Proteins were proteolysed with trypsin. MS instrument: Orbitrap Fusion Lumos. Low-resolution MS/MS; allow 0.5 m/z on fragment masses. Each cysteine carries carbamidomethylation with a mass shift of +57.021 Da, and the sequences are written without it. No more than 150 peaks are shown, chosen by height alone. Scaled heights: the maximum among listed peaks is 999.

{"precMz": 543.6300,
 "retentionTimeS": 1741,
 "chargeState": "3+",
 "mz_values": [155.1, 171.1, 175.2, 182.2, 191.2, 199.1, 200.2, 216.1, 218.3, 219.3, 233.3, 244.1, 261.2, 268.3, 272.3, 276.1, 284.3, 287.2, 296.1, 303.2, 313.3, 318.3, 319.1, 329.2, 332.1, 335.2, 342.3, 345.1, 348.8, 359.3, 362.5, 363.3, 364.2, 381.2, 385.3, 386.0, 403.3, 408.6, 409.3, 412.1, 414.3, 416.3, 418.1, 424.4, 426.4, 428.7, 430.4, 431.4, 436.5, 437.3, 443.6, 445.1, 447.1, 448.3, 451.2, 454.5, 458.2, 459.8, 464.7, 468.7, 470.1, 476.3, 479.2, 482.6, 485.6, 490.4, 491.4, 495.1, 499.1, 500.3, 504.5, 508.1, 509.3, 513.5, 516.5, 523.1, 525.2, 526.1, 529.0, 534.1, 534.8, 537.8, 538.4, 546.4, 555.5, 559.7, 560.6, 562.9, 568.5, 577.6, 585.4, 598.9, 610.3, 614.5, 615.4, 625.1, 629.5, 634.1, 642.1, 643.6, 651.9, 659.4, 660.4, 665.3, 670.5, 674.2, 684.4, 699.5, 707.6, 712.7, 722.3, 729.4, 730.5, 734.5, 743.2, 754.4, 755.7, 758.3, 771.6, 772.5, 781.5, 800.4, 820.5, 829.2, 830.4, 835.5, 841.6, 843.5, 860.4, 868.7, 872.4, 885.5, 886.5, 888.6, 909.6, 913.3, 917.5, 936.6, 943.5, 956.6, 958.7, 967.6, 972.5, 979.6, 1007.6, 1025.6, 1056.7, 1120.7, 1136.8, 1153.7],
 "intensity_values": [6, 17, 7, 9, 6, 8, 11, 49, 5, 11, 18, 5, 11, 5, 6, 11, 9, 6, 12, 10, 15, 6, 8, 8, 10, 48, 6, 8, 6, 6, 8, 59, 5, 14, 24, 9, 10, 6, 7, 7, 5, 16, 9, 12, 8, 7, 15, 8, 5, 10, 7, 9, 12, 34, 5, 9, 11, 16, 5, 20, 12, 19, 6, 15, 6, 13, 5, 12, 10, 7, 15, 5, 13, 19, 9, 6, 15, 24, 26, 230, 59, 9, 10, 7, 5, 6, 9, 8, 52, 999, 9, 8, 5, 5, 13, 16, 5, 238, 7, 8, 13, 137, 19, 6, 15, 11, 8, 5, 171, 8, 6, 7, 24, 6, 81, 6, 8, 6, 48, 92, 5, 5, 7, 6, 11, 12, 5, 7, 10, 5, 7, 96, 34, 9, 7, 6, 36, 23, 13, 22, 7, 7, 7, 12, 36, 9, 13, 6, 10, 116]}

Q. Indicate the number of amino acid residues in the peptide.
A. A total of 16 residues.

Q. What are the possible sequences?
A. SGAFIPGIRPGEQTAK - very strong, 99%

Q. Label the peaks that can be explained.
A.
* 730.5 = y7
* 529.0 = y10(2+)
* 1153.7 = y11
* 577.6 = y11(2+)
* 385.3 = y11(3+)
* 634.1 = y12(2+)
* 707.6 = y13(2+)
* 743.2 = y14(2+)
* 771.6 = y15(2+)
* 216.1 = b3
* 363.3 = b4
* 568.5 = y11-18(2+)
* 335.2 = a4
* 448.3 = a5
* 364.2 = b4 isotope

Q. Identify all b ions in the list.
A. b3 and b4.

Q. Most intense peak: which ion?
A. The peak at m/z 577.6 is assigned to y11(2+), which represents the last 11 residues (PGIRPGEQTAK), charge 2+.

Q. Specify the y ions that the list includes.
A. y7, y10, y11, y12, y13, y14 and y15.

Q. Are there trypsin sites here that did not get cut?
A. None present.